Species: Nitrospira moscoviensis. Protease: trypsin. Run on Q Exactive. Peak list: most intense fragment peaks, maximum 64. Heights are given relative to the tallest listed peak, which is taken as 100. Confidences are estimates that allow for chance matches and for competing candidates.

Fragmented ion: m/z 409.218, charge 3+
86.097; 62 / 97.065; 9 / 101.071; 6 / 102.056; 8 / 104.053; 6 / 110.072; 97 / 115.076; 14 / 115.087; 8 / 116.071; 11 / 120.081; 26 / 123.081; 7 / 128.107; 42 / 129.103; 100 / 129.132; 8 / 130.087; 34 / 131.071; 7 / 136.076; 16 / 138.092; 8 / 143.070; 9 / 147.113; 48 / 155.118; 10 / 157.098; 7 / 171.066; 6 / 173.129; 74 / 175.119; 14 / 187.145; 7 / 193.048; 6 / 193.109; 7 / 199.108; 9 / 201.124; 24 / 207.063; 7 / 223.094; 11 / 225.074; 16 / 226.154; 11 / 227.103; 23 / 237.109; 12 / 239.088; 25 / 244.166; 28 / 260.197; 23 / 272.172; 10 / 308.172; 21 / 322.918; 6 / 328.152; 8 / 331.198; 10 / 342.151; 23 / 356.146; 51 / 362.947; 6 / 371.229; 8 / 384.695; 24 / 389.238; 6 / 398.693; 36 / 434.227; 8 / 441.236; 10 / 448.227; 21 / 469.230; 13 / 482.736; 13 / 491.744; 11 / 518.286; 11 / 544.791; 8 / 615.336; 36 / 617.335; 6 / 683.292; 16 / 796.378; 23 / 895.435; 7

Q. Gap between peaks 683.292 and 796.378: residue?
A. The spacing of 113.086 matches leucine or isoleucine (L/I), whose residue mass is 113.084.

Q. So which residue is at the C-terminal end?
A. Lysine (K)

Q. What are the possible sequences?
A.
1. HMREELVSPK (prob. 0.99)

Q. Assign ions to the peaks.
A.
y1-H2O 129.103
imm H 110.072
imm L/I 86.097
y1 147.113
b6 2+ 398.693
y1-NH3 130.087
y2 244.166
b6 796.378
b5 2+ 342.151
b7 2+ 448.227
b5 683.292
b8-H2O 2+ 482.736
b8 2+ 491.744
y2-H2O 226.154
y3 331.198
imm E 102.056
y9 2+ 544.791
y3-H2O 2+ 157.098
imm M 104.053

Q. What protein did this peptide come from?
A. Multidrug efflux system protein (NITMOv2_0025, A0A0K2G6J6), residues 421 to 430.

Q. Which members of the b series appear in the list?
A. b5, b6, b7 and b8.

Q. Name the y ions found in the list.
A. y1, y2, y3 and y9.

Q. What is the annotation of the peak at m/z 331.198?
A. mz=331.198; ion=y3; description=the last 3 residues (SPK), charge 1+